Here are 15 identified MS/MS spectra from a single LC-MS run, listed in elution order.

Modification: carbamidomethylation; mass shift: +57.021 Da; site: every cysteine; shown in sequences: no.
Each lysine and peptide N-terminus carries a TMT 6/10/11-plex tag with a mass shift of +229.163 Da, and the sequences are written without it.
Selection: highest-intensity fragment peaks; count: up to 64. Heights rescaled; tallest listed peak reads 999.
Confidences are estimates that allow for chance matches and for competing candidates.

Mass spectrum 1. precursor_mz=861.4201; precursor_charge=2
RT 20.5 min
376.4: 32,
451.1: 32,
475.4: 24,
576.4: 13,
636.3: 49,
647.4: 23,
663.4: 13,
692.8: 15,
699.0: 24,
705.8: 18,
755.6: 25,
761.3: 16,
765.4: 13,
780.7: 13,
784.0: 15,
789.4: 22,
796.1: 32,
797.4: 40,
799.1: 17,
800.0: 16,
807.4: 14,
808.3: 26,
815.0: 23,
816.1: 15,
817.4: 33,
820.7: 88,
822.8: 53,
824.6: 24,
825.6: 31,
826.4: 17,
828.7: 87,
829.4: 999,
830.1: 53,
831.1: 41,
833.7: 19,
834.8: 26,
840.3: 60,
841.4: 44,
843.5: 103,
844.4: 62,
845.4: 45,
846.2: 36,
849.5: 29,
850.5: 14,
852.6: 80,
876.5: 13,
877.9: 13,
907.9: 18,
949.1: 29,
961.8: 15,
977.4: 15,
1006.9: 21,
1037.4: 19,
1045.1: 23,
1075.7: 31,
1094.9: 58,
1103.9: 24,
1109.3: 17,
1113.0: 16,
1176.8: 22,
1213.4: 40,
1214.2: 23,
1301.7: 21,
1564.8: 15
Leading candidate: SSENNSLNPEVM(ox)R
Assignment confidence: 90%
Modifications: oxidation on M12; Error: +0.2 ppm; Matched intensity: 4%; Bond coverage: 0 of 12; Neutral mass: 1720.826 Da
Identified fragments:
a2: 376.4
parent-H2O²⁺: 852.6

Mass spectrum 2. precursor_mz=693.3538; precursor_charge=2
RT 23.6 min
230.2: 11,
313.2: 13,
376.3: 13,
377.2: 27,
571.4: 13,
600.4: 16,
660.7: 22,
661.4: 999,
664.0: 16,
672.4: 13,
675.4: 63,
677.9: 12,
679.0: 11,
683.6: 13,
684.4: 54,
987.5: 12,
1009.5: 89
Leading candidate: M(ox)PSAMCSK
Assignment confidence: 90%
Modifications: oxidation on M1; Error: +0.9 ppm; Matched intensity: 13%; Bond coverage: 2 of 7; Neutral mass: 1384.693 Da
Identified fragments:
y1: 376.3
b1: 377.2
parent-H2O²⁺: 684.4
y7: 1009.5

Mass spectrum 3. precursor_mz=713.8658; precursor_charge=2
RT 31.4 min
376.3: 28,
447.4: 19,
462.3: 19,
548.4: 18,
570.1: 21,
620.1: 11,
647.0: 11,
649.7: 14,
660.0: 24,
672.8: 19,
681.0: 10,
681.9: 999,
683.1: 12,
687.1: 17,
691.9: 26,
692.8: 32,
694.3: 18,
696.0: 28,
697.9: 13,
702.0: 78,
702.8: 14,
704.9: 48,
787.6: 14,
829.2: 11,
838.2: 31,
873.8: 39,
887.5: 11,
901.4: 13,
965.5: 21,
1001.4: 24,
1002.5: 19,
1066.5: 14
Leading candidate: MTPSSM(ox)LTTGR
Assignment confidence: 90%
Modifications: oxidation on M6; Error: +0.8 ppm; Matched intensity: 3%; Bond coverage: 0 of 10; Neutral mass: 1425.717 Da
Identified fragments:
parent-H2O²⁺: 704.9

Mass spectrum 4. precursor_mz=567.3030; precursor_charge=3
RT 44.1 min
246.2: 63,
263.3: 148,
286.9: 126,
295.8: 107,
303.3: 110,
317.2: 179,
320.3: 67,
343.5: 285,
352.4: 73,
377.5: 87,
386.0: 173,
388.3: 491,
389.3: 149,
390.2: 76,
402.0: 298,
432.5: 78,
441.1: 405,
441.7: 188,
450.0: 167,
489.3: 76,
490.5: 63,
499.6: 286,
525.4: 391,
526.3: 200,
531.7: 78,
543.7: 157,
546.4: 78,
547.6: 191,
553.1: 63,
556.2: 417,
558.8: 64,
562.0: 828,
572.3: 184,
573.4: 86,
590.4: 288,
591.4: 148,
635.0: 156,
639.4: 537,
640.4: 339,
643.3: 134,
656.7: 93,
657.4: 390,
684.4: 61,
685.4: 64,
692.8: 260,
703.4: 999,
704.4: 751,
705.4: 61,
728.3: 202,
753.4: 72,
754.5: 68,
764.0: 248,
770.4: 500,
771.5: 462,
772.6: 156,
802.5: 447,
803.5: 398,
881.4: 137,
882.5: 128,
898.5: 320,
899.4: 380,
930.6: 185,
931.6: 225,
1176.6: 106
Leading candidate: CVTLVQMNHAAAR
Assignment confidence: 99%
Modifications: only the fixed ones; Error: +0.6 ppm; Matched intensity: 49%; Bond coverage: 10 of 12; Neutral mass: 1698.887 Da
Identified fragments:
y2: 246.2
y5²⁺: 263.3
b3²⁺: 295.8
y3: 317.2
y6²⁺: 320.3
b4²⁺: 352.4
y7²⁺: 386.0
y4: 388.3
y4 M+1: 389.3
y8²⁺: 450.0
b2: 489.3
y9²⁺: 499.6
y5: 525.4
y10²⁺: 556.2
b3-H2O: 572.3
b3-H2O M+1: 573.4
b3: 590.4
b3 M+1: 591.4
y6: 639.4
b4-H2O: 685.4
b10²⁺: 692.8
b4: 703.4
b11²⁺: 728.3
y7-NH3: 753.4
y7: 770.4
b5: 802.5
y8-NH3: 881.4
y8: 898.5
b6: 930.6

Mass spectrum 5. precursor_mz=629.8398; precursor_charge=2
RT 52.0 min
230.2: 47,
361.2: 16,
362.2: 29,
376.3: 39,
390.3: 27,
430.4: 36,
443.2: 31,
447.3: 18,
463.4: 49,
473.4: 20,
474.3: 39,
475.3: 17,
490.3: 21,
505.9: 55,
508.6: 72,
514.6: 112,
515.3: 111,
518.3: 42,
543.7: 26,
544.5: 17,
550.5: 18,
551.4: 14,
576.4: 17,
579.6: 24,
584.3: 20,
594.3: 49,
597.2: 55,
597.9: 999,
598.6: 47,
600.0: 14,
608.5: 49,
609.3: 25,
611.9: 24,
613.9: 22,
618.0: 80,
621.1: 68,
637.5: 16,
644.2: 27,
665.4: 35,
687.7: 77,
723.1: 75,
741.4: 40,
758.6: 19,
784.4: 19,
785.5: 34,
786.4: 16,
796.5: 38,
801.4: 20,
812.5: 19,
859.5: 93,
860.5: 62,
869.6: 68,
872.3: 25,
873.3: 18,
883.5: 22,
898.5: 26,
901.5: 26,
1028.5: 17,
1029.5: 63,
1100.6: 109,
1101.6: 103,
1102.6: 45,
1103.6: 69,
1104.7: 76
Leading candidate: CGAFMSK
Assignment confidence: 90%
Modifications: only the fixed ones; Error: +2.8 ppm; Matched intensity: 13%; Bond coverage: 5 of 6; Neutral mass: 1257.665 Da
Identified fragments:
a1: 362.2
y1: 376.3
b1: 390.3
y2: 463.4
a3: 490.3
b3: 518.3
y3: 594.3
b4: 665.4
y4: 741.4
b5: 796.5
y6: 869.6
b6: 883.5

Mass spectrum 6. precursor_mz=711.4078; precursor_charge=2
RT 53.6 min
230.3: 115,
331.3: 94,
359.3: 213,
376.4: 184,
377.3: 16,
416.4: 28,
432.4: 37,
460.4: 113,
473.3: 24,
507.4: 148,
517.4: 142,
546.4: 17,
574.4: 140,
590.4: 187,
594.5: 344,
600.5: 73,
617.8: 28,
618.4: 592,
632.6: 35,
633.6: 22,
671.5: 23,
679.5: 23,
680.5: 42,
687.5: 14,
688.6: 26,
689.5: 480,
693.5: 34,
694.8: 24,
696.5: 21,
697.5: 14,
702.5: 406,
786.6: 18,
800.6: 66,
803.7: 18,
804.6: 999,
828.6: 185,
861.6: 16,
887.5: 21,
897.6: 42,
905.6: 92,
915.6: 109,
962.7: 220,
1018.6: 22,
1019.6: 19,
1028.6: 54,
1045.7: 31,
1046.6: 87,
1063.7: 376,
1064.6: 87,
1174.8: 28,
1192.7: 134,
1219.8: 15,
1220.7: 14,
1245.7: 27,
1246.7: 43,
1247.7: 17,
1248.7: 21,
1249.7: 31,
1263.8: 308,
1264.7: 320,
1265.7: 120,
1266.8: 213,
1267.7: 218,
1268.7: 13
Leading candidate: ETGTPISMK
Assignment confidence: 99%
Modifications: only the fixed ones; Error: +0.6 ppm; Matched intensity: 65%; Bond coverage: 7 of 8; Neutral mass: 1420.801 Da
Identified fragments:
a1: 331.3
b1: 359.3
y1: 376.4
y1 M+1: 377.3
a2: 432.4
b2: 460.4
y2: 507.4
b3: 517.4
a4: 590.4
y3: 594.5
b4-H2O: 600.5
b4: 618.4
parent-H2O²⁺: 702.5
y5-H2O: 786.6
a6: 800.6
y5: 804.6
b6: 828.6
b7-H2O: 897.6
y6: 905.6
b7: 915.6
y7: 962.7
a8: 1018.6
b8-H2O: 1028.6
y8-H2O: 1045.7
b8: 1046.6
y8: 1063.7
y8 M+1: 1064.6

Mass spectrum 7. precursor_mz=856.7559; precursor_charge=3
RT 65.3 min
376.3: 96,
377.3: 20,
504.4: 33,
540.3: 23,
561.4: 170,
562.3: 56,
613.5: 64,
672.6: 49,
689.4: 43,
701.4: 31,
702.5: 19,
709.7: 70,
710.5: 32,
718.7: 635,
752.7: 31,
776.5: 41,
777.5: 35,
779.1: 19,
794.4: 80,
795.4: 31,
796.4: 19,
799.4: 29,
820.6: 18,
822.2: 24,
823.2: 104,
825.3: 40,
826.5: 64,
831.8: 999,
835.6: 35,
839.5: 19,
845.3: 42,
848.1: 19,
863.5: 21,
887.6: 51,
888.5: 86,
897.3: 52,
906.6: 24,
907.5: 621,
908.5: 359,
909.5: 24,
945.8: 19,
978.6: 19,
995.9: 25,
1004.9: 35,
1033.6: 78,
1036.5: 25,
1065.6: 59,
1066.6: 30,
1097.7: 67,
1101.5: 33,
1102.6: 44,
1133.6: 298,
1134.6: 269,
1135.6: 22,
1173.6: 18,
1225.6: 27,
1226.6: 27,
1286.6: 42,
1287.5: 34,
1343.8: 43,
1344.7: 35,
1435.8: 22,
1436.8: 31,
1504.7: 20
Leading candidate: SSSTSDIPEPLCSDSSQGQK
Assignment confidence: 99%
Modifications: only the fixed ones; Error: +1.2 ppm; Matched intensity: 74%; Bond coverage: 12 of 19; Neutral mass: 2567.246 Da
Identified fragments:
y1: 376.3
y1 M+1: 377.3
y2: 504.4
y3: 561.4
y3 M+1: 562.3
y4: 689.4
y11²⁺: 718.7
y5: 776.5
b6: 794.4
b6 M+1: 795.4
y13-NH3²⁺: 823.2
y13²⁺: 831.8
y6: 863.5
b7: 907.5
b7 M+1: 908.5
y7: 978.6
y8: 1065.6
y8 M+1: 1066.6
b9: 1133.6
b9 M+1: 1134.6
y9: 1225.6
b11: 1343.8
b11 M+1: 1344.7
y11: 1435.8

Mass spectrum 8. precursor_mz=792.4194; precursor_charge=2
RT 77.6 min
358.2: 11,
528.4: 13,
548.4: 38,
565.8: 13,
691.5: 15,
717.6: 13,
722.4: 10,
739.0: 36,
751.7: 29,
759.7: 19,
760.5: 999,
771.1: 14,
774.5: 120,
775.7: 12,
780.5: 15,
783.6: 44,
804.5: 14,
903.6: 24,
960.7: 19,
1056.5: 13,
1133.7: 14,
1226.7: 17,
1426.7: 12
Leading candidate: QGLYLVTEM(ox)ER
Assignment confidence: 90%
Modifications: oxidation on M9; Error: +0.9 ppm; Matched intensity: 8%; Bond coverage: 5 of 10; Neutral mass: 1582.824 Da
Identified fragments:
b3: 528.4
b4: 691.5
parent-H2O²⁺: 783.6
b5: 804.5
b6: 903.6
b8: 1133.7

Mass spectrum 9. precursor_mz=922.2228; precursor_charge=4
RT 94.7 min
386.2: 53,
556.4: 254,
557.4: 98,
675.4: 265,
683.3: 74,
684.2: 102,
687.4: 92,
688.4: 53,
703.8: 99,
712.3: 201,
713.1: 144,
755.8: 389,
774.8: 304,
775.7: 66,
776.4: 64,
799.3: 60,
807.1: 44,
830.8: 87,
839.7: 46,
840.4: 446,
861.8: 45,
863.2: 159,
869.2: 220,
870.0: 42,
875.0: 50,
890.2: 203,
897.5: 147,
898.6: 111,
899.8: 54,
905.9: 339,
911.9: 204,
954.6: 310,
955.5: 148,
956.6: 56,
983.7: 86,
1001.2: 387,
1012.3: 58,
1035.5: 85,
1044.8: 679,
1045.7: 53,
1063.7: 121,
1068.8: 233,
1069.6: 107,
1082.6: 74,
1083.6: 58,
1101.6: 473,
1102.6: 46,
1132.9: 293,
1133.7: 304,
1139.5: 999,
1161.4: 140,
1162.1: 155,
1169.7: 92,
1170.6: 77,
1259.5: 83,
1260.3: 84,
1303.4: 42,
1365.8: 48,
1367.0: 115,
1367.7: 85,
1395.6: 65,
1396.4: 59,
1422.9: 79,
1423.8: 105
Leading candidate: GM(ox)QGPPHPHGIQGGPGSQGIQGPVSQGPLMGLNPR
Assignment confidence: 90%
Modifications: oxidation on M2; Error: +1.4 ppm; Matched intensity: 37%; Bond coverage: 12 of 34; Neutral mass: 3684.862 Da
Identified fragments:
y3: 386.2
y5: 556.4
y5 M+1: 557.4
b19³⁺: 675.4
y13²⁺: 683.3
y6: 687.4
b21³⁺: 755.8
b22³⁺: 774.8
b25³⁺: 869.2
y8: 897.5
y9: 954.6
y9 M+1: 955.5
b18²⁺: 983.7
b19²⁺: 1012.3
b20²⁺: 1068.8
y10: 1082.6
y10 M+1: 1083.6
b21²⁺: 1132.9
b22²⁺: 1161.4
y11: 1169.7
y11 M+1: 1170.6
b24²⁺: 1259.5
y13: 1365.8
b26²⁺: 1367.0
y14: 1422.9

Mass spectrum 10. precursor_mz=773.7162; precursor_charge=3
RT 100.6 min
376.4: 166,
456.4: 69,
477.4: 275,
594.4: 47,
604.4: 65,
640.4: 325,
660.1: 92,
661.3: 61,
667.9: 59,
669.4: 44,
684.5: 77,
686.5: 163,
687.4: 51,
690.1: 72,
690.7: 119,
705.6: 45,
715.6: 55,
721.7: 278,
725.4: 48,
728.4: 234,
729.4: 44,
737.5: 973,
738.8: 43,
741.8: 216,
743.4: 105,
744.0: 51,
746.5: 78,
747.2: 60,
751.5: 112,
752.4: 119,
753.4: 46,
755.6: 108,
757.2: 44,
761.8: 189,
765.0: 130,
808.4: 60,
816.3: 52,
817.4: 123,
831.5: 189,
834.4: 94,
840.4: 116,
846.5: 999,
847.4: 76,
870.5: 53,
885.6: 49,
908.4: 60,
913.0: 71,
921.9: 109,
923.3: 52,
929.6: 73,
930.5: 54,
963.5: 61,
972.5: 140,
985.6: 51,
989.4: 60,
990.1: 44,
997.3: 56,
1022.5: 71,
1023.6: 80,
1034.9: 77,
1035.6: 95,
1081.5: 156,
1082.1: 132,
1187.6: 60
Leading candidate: LLTECPPM(ox)M(ox)DTEYTK
Assignment confidence: 99%
Modifications: oxidation on M8 and oxidation on M9; Error: +0.8 ppm; Matched intensity: 59%; Bond coverage: 9 of 14; Neutral mass: 2318.127 Da
Identified fragments:
y1: 376.4
b2: 456.4
y2: 477.4
b8²⁺: 594.4
y3: 640.4
b9²⁺: 667.9
b4: 686.5
b4 M+1: 687.4
b10²⁺: 725.4
y10-H2O²⁺: 728.4
y10²⁺: 737.5
y4-H2O: 751.5
y4-NH3: 752.4
y4-NH3 M+1: 753.4
y11²⁺: 817.4
b12-H2O²⁺: 831.5
b12²⁺: 840.4
b5: 846.5
b5 M+1: 847.4
y5: 870.5
b13-H2O²⁺: 913.0
b13²⁺: 921.9
b14-H2O²⁺: 963.5
b14²⁺: 972.5
y6: 985.6
b8: 1187.6

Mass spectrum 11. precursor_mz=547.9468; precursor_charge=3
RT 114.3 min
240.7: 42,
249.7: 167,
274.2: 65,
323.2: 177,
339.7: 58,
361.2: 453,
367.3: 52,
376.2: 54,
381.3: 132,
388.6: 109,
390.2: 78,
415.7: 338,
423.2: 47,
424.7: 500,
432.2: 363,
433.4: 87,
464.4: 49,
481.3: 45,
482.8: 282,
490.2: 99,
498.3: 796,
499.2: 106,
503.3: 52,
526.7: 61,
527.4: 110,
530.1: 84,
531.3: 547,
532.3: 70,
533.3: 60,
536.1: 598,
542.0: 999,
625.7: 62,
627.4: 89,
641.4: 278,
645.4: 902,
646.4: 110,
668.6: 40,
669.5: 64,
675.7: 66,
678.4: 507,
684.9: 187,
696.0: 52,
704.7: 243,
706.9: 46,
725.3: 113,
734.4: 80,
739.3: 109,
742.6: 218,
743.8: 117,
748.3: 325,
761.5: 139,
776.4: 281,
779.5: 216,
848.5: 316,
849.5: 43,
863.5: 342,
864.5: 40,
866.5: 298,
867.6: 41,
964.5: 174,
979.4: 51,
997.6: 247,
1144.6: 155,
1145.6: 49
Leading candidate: DSVFTSMFHSVR
Assignment confidence: 99%
Modifications: only the fixed ones; Error: +0.1 ppm; Matched intensity: 74%; Bond coverage: 9 of 11; Neutral mass: 1640.819 Da
Identified fragments:
y4²⁺: 249.7
y2: 274.2
y5²⁺: 323.2
y3: 361.2
y6²⁺: 388.6
y7-H2O²⁺: 423.2
b6-H2O²⁺: 424.7
b2 or y7²⁺: 432.2
y4-NH3: 481.3
y8²⁺: 482.8
y4: 498.3
y4 M+1: 499.2
a3: 503.3
b3: 531.3
b3 M+1: 532.3
parent-H2O³⁺: 542.0
y5-H2O: 627.4
b9²⁺: 641.4
y5: 645.4
y5 M+1: 646.4
b4: 678.4
b10²⁺: 684.9
b11-H2O²⁺: 725.3
b11²⁺: 734.4
b5-H2O: 761.5
y6: 776.4
b5: 779.5
b6-H2O: 848.5
b6-H2O M+1: 849.5
y7: 863.5
y7 M+1: 864.5
b6: 866.5
b6 M+1: 867.6
y8: 964.5
b7: 997.6
b8: 1144.6
b8 M+1: 1145.6

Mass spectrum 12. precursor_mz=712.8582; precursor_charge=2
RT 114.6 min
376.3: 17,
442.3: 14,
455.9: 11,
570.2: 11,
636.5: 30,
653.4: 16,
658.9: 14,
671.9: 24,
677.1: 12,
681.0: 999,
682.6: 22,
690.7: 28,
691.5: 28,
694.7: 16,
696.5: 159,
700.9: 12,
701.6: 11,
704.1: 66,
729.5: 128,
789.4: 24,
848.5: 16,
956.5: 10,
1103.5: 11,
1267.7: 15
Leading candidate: TFTETFFM(ox)R
Assignment confidence: 90%
Modifications: oxidation on M8; Error: +0.7 ppm; Matched intensity: 7%; Bond coverage: 2 of 8; Neutral mass: 1423.702 Da
Identified fragments:
b4-NH3: 691.5
parent-H2O²⁺: 704.1
b6: 956.5
b7: 1103.5

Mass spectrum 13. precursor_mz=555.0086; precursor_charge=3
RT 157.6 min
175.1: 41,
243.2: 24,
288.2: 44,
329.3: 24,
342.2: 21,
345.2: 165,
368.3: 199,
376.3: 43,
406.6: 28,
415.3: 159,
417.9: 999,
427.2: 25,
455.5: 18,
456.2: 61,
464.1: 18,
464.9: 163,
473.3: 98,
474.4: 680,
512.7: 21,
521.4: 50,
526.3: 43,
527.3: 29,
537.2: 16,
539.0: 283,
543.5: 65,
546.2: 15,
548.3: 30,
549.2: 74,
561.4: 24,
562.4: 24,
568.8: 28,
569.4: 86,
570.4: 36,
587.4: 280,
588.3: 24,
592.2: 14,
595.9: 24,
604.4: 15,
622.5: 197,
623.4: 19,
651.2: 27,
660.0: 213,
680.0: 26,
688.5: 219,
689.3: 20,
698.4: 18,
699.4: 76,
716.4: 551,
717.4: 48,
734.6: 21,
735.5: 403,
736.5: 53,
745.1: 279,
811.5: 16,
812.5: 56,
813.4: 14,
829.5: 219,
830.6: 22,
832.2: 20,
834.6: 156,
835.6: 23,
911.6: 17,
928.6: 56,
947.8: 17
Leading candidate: VPPVIVLENQGLR
Assignment confidence: 99%
Modifications: only the fixed ones; Error: +0.5 ppm; Matched intensity: 87%; Bond coverage: 10 of 12; Neutral mass: 1662.004 Da
Identified fragments:
y1: 175.1
y2: 288.2
b1: 329.3
y3: 345.2
b5²⁺: 368.3
y7²⁺: 415.3
b6²⁺: 417.9
y8²⁺: 464.9
y4: 473.3
b7²⁺: 474.4
y9²⁺: 521.4
b8²⁺: 539.0
y5-H2O: 569.4
y5: 587.4
y5 M+1: 588.3
b9²⁺: 595.9
b4: 622.5
b4 M+1: 623.4
b10²⁺: 660.0
b11²⁺: 688.5
y6-NH3: 699.4
y6: 716.4
y6 M+1: 717.4
b5: 735.5
b5 M+1: 736.5
b12²⁺: 745.1
y7-NH3: 812.5
y7-NH3 M+1: 813.4
y7: 829.5
y7 M+1: 830.6
b6: 834.6
b6 M+1: 835.6
y8: 928.6

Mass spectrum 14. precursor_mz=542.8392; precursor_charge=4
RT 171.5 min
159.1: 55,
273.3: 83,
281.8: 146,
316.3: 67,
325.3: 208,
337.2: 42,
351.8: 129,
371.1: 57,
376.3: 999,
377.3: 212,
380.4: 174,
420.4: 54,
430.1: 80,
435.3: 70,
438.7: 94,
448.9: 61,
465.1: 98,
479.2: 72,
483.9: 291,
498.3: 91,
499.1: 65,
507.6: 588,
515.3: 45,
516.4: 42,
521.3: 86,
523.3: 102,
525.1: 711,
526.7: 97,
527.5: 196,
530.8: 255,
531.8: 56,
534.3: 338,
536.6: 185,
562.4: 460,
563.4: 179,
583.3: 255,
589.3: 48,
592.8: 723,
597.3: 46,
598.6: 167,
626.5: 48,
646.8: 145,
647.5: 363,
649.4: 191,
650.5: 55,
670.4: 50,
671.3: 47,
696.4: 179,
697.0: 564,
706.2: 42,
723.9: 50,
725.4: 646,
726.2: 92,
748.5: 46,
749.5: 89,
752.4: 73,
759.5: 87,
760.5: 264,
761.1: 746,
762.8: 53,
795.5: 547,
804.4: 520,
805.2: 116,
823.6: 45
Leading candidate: LNVAIVRPSIVGASWK
Assignment confidence: 90%
Modifications: only the fixed ones; Error: +1.4 ppm; Matched intensity: 35%; Bond coverage: 7 of 15; Neutral mass: 2167.328 Da
Identified fragments:
Imm-W: 159.1
y2²⁺: 281.8
y3²⁺: 325.3
y1: 376.3
y1 M+1: 377.3
b7²⁺: 498.3
y2: 562.4
y2 M+1: 563.4
b10²⁺: 646.8
y3: 649.4
y3 M+1: 650.5
b11²⁺: 696.4
b12²⁺: 725.4
y5-H2O: 759.5
b13²⁺ or y5-NH3: 760.5
b14²⁺: 804.4

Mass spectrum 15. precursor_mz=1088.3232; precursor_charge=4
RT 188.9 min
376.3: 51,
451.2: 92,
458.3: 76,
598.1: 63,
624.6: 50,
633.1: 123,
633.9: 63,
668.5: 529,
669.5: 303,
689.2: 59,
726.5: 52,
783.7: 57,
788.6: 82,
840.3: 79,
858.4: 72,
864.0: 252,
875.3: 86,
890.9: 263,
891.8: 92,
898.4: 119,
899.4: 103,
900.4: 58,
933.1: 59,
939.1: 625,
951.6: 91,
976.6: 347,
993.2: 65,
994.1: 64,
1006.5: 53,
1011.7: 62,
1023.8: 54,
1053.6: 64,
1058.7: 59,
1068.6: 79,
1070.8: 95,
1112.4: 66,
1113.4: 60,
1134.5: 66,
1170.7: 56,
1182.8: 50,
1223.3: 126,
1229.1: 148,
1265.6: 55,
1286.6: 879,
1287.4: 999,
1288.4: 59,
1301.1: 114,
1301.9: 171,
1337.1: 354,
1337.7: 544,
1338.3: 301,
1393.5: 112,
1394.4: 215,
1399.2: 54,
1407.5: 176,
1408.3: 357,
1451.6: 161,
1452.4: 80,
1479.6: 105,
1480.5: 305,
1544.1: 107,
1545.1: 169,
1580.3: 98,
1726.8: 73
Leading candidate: VEPIPWNQAEGDLTPDEVVALVGQGLQEGERDFGVK
Assignment confidence: 90%
Modifications: only the fixed ones; Error: +1.2 ppm; Matched intensity: 38%; Bond coverage: 10 of 35; Neutral mass: 4349.264 Da
Identified fragments:
y1: 376.3
y9²⁺ or b9²⁺: 633.1
b4: 668.5
b4 M+1: 669.5
y14²⁺: 875.3
b15²⁺: 939.1
b6: 951.6
y21-NH3²⁺ or y21-H2O²⁺: 1229.1
y9: 1265.6
y22²⁺: 1286.6
b22²⁺: 1301.9
y23²⁺: 1337.1
y10 or b10: 1393.5
b24²⁺: 1394.4
y26²⁺ or b26²⁺: 1479.6
y27²⁺: 1544.1

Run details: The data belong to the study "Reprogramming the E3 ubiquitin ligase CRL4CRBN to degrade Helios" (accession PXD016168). organism=Homo sapiens. Recorded for this sample: run type: fraction series; strain: Jurkat; material: cells; health: T-cell acute lymphoblastic leukemia cell line; time: 4 hours; tmt channels: vehicle (DMSO) x3, ALV1 1 µM, ALV2 1 µM; fraction: 10. For digestion, trypsin was used. The peptide ions were fragmented by CID; the mass spectrometer was Orbitrap Fusion Lumos. Fragment masses are of low resolution, good to about 0.5 m/z.